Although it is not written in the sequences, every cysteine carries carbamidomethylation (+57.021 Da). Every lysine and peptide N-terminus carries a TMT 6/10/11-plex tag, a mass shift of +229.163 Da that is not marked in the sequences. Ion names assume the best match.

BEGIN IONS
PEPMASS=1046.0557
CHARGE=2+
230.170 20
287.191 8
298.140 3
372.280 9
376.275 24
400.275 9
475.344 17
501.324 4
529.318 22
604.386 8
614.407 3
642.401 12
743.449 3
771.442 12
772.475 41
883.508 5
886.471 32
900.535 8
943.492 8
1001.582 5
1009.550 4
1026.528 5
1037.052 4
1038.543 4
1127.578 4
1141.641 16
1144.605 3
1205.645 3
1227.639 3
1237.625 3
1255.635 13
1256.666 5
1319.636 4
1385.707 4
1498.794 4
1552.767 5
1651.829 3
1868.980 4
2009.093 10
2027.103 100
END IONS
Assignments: whole tag at 230.170, b1 at 287.191, PAE internal at 298.140, a2 at 372.280, y1 at 376.275, b2 at 400.275, y2 at 475.344, a3 at 501.324, b3 at 529.318, y3 at 604.386, a4 at 614.407, b4 at 642.401, a5 at 743.449, b5 at 771.442, y5 at 772.475, y6-NH3 at 883.508, b6 at 886.471, y6 at 900.535, b7 at 943.492, y7 at 1001.582, b8-CH4SO at 1026.528, prec-H2O++ at 1037.052, b9-CH4SO at 1127.578, y9-CH4SO at 1141.641, y9 at 1205.645, b10-CH4SO at 1255.635, y10-CH4SO at 1256.666, b10 at 1319.636, y11-CH4SO at 1385.707, y12-CH4SO at 1498.794, b13-CH4SO at 1552.767, b14-CH4SO at 1651.829
Sequence: GIELEDGM[+15.9949]TQPAEVK
Chance of being right: 99%
Modifications: oxidation on M8
Precursor error: -0.1 ppm
Matched intensity: 71%
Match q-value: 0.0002
Residues the ladder does not order: P11-A12

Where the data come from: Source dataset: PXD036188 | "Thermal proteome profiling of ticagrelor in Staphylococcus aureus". The sample material stems from Staphylococcus aureus. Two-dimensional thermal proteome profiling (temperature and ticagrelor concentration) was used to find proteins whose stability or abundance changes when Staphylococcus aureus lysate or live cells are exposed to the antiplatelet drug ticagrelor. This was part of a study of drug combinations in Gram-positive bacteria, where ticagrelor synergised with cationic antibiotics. Sample details: tmt mix: ticagrelor doses and temperatures (2D thermal proteome profiling). The proteins were cleaved with trypsin. Spectra were acquired on Q Exactive.